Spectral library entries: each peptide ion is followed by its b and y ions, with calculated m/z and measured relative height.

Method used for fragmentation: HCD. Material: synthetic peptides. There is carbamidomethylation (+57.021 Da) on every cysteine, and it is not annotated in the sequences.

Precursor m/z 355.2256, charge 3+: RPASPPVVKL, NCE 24
132.102 2 y1
254.161 4 b2
255.145 7 b5^2+
260.197 16 y2
278.197 5 y5^2+
303.672 2 b6^2+
325.198 10 b3
326.723 29 y6^2+
359.265 12 y3
412.230 100 b4
458.334 11 y4
509.283 1 b5
555.386 52 y5
652.439 6 y6

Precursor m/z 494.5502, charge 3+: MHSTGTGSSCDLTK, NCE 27
147.113 30 y1
248.160 27 y2
269.107 49 b2
336.642 9 b7^2+
356.139 8 b3
361.245 15 y3
362.171 34 y6^2+
380.158 9 b8^2+
405.687 16 y7^2+
476.271 30 y4
514.208 33 b5
615.255 25 b6
636.302 79 y5
672.277 45 b7
723.334 100 y6
759.309 11 b8
810.366 38 y7
867.388 32 y8

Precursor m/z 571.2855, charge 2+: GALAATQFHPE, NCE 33
129.066 9 b2
148.060 1 y1
242.150 100 b3
245.113 38 y2
313.187 30 b4
329.153 1 y5^2+
379.677 4 y6^2+
382.172 33 y3
384.224 7 b5
415.196 2 y7^2+
485.272 2 b6
507.256 1 y9^2+
529.241 19 y4
657.299 18 y5
758.347 51 y6
829.384 71 y7
900.421 65 y8
1013.505 5 y9

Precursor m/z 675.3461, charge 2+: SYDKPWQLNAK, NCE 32
147.113 15 y1
218.150 16 y2
251.103 20 b2
287.171 1 y5^2+
332.193 18 y3
366.130 16 b3
389.182 2 b6^2+
428.737 9 y7^2+
445.277 16 y4
453.211 2 b7^2+
492.785 15 y8^2+
494.225 3 b4
550.298 8 y9^2+
573.336 11 y5
591.277 3 b5
631.830 4 y10^2+
759.415 10 y6
777.357 2 b6
856.468 100 y7
905.415 5 b7
984.562 8 y8
1018.499 4 b8
1099.589 14 y9
1132.542 2 b9
1203.579 2 b10